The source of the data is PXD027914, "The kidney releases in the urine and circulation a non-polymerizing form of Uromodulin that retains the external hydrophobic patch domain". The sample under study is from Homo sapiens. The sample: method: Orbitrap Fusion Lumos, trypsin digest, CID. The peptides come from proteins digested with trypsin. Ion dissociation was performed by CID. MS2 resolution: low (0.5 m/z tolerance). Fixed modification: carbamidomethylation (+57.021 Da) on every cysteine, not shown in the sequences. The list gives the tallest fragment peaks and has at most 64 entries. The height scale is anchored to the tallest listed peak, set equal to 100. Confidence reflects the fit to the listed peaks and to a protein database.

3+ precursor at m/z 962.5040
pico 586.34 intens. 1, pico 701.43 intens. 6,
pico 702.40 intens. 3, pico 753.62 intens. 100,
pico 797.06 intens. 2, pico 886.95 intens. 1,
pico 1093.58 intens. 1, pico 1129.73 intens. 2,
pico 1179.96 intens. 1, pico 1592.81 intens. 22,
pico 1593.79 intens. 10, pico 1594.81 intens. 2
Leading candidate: LDSLVAQQLQSKN(deam)ECGILADPKGPFR
Match confidence: less likely, 15%
Runners-up: LDSLVAQ(deam)QLQSKNECGILADPKGPFR - less likely, 10%; LDSLVAQQLQ(deam)SKNECGILADPKGPFR - less likely, 10%; LDSLVAQQ(deam)LQSKNECGILADPKGPFR - less likely, 10%
Too few site-determining ions to place the modification firmly.
Identified fragments for the leading candidate:
pico 586.34 intens. 1 ?, pico 701.43 intens. 6 y6+,
pico 702.40 intens. 3 y6+ isotope, pico 753.62 intens. 100 ?,
pico 797.06 intens. 2 ?, pico 886.95 intens. 1 ?,
pico 1093.58 intens. 1 ?, pico 1129.73 intens. 2 ?,
pico 1179.96 intens. 1 ?, pico 1592.81 intens. 22 ?,
pico 1593.79 intens. 10 ?, pico 1594.81 intens. 2 ?